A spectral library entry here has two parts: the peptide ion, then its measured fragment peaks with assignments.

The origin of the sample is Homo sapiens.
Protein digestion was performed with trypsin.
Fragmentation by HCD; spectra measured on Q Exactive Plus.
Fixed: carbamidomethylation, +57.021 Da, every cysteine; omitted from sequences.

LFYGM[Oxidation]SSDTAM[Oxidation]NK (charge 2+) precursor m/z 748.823
{110.072, 0.17}
{119.049, 0.03}
{120.081, 0.71} (Imm-F)
{124.039, 0.04}
{125.073, 0.03}
{129.102, 0.17} (y(1)-H2O)
{130.087, 0.05} (y(1)-NH3)
{136.076, 0.71} (Imm-Y)
{147.113, 0.09} (y(1))
{175.119, 0.07}
{188.037, 0.05}
{193.097, 0.04} (int. YG-CO)
{205.064, 0.08} (int. GM[Oxidation])
{221.092, 0.09} (int. YG)
{224.664, 0.03}
{226.119, 0.03}
{233.165, 1.00} (a(2))
{261.159, 0.77} (b(2))
{274.090, 0.03}
{283.145, 0.15} (int. FY-CO)
{304.131, 0.04}
{311.139, 0.03} (int. FY)
{322.138, 0.05}
{344.194, 0.08} (y(3)-CH4SO)
{368.124, 0.12}
{368.166, 0.05}
{379.203, 0.03}
{408.192, 0.16} (y(3))
{415.233, 0.06} (y(4)-CH4SO)
{419.544, 0.02}
{438.135, 0.03}
{462.189, 0.03}
{467.703, 0.03}
{479.231, 0.13} (y(4))
{481.242, 0.07} (b(4))
{499.697, 0.03} (y(9)-H2O 2+)
{505.218, 0.03}
{516.278, 0.11} (y(5)-CH4SO)
{578.245, 0.03}
{580.277, 0.19} (y(5))
{586.744, 0.04}
{631.302, 0.05} (y(6)-CH4SO)
{660.782, 0.03}
{684.390, 0.03}
{695.302, 0.09} (y(6))
{718.337, 0.10} (y(7)-CH4SO)
{782.334, 0.16} (y(7))
{787.353, 0.04}
{805.373, 0.21} (y(8)-CH4SO)
{848.830, 0.03}
{851.350, 0.08} (y(8)-H2O)
{869.368, 0.37} (y(8))
{945.429, 0.15}
{952.403, 0.05} (y(9)-CH4SO)
{953.390, 0.06}
{1009.426, 0.38} (y(10)-CH4SO)
{1016.392, 0.06} (y(9))
{1073.421, 0.21} (y(10))
{1108.480, 0.11}
{1154.473, 0.05}
{1172.477, 0.22}
{1174.502, 0.03}
{1236.480, 0.09} (b(11))
{1237.468, 0.06}
ID confidence: 99%

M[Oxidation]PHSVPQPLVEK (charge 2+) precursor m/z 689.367
{101.071, 0.19} (Imm-Q)
{110.072, 0.87} (Imm-H)
{120.081, 0.16}
{129.103, 0.75} (y(1)-H2O)
{130.087, 0.33} (y(1)-NH3)
{131.118, 0.22}
{136.076, 0.27}
{147.113, 0.56} (y(1))
{158.092, 0.16}
{175.119, 0.86}
{181.097, 0.31} (b(2)-CH4SO)
{183.149, 0.17}
{185.165, 0.31}
{211.143, 0.22}
{212.103, 0.15}
{213.159, 0.12}
{225.098, 0.58}
{226.119, 0.34}
{229.128, 0.16}
{240.134, 0.19}
{242.150, 0.41}
{244.165, 0.17}
{245.095, 0.13} (b(2))
{258.144, 0.44} (y(2)-H2O)
{272.171, 0.13}
{276.154, 0.42} (y(2))
{300.144, 0.17}
{306.154, 0.14} (int. HSV-H2O)
{324.167, 0.36} (int. HSV)
{325.185, 0.12} (int. VPQ)
{327.146, 0.32}
{342.678, 0.13}
{345.156, 0.31}
{364.142, 0.16} (b(3)-H2O)
{369.224, 0.13}
{375.226, 0.30} (y(3))
{397.186, 0.16} (b(7) 2+)
{415.231, 0.19}
{426.215, 0.20}
{436.254, 0.16} (int. PQPL)
{439.252, 0.14} (int. PLVE)
{445.715, 0.23} (b(8) 2+)
{513.348, 0.13}
{549.279, 0.26}
{558.317, 0.23} (y(10)-H2O 2+)
{567.321, 0.56} (y(10) 2+)
{568.252, 0.17} (b(5))
{585.363, 0.65} (y(5))
{586.358, 0.14}
{620.346, 0.15}
{671.362, 0.23}
{672.347, 0.23}
{684.341, 0.13}
{793.364, 0.47} (b(7))
{810.475, 0.98} (y(7))
{894.435, 0.15}
{894.923, 0.16}
{907.464, 1.00}
{909.526, 0.17} (y(8))
{996.578, 0.27} (y(9))
{997.564, 0.18}
{1022.486, 0.28}
{1133.609, 0.15} (y(10))
{1136.576, 0.34}
ID confidence: 99%

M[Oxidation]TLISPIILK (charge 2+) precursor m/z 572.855
{102.055, 0.12}
{110.072, 0.21}
{120.081, 0.81}
{129.066, 0.13}
{129.102, 0.59} (y(1)-H2O)
{130.065, 0.14}
{130.086, 0.21} (y(1)-NH3)
{136.076, 0.38}
{143.118, 0.12}
{147.113, 0.43} (y(1))
{157.098, 0.21}
{157.134, 1.00}
{158.092, 0.13}
{159.092, 0.14}
{169.134, 0.22}
{171.112, 0.17}
{173.128, 0.21}
{175.119, 0.56}
{183.149, 0.14}
{185.093, 0.17} (b(2)-CH4SO)
{185.128, 0.61}
{185.164, 0.27}
{197.129, 0.29}
{199.180, 0.21}
{201.123, 0.21}
{211.144, 0.19}
{213.160, 0.13}
{215.101, 0.15}
{215.138, 0.15}
{221.096, 0.24} (a(2))
{221.128, 0.19}
{227.175, 0.15}
{249.090, 0.74} (b(2))
{260.197, 0.32} (y(2))
{270.182, 0.18}
{286.151, 0.19}
{296.197, 0.15}
{298.177, 0.30} (b(3)-CH4SO)
{324.227, 0.23} (int. PII)
{344.165, 0.12} (b(3)-H2O)
{362.174, 0.22} (b(3))
{373.281, 0.27} (y(3))
{411.261, 0.31} (b(4)-CH4SO)
{417.220, 0.33}
{459.231, 0.19}
{524.345, 0.22}
{532.248, 0.21}
{583.417, 0.41} (y(5))
{614.324, 0.15}
{631.338, 0.13}
{645.330, 0.28}
{646.332, 0.33}
{670.451, 0.60} (y(6))
{729.355, 0.13}
{730.350, 0.13}
{744.400, 0.19}
{745.407, 0.32}
{772.433, 0.13} (b(7))
{783.534, 0.47} (y(7))
{843.424, 0.14}
{859.432, 0.17}
{860.428, 0.53}
{896.618, 0.31} (y(8))
{959.499, 0.45}
ID confidence: 99%

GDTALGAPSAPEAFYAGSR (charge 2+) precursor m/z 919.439
{110.071, 0.05}
{120.081, 0.05} (Imm-F)
{129.102, 0.09}
{136.076, 0.05} (Imm-Y)
{139.180, 0.05}
{139.290, 0.03}
{147.113, 0.05}
{169.134, 0.03}
{171.113, 0.03} (int. LG)
{173.093, 0.09} (int. TA)
{175.120, 0.07} (y(1))
{216.098, 0.11} (int. AGS)
{238.119, 0.03}
{242.149, 0.04} (int. ALG)
{256.092, 0.07} (b(3)-H2O)
{272.171, 0.03}
{274.104, 0.08} (b(3))
{286.141, 0.04}
{286.177, 0.03} (int. TAL)
{299.135, 0.03}
{301.115, 0.09}
{311.171, 0.04}
{327.130, 0.16} (b(4)-H2O)
{329.182, 0.04}
{345.140, 0.12} (b(4))
{353.146, 0.04}
{371.156, 0.05}
{390.209, 0.03} (y(4))
{402.162, 0.04}
{410.240, 0.04}
{414.196, 0.06}
{440.212, 0.04} (b(5)-H2O)
{455.188, 0.05}
{473.198, 0.04}
{479.219, 0.03}
{497.234, 0.04} (b(6)-H2O)
{524.251, 0.03}
{541.260, 0.04}
{550.264, 0.03}
{553.271, 0.04} (y(5))
{558.285, 0.05} (a(7))
{568.274, 0.12} (b(7)-H2O)
{586.282, 0.08} (b(7))
{626.799, 0.03} (y(12) 2+)
{658.408, 0.04}
{700.334, 0.05} (y(6))
{716.353, 0.05}
{753.348, 0.05}
{771.380, 0.09} (y(7))
{820.417, 0.04}
{823.497, 0.04}
{856.420, 0.04}
{902.458, 0.05}
{997.474, 0.28} (y(9))
{1068.502, 0.06} (y(10))
{1155.534, 0.04} (y(11))
{1234.562, 0.04} (y(12)-H2O)
{1252.596, 1.00} (y(12))
{1297.590, 0.03}
{1323.652, 0.08} (y(13))
{1324.619, 0.06}
{1380.655, 0.33} (y(14))
{1382.616, 0.06}
{1493.723, 0.04} (y(15))
ID confidence: 99%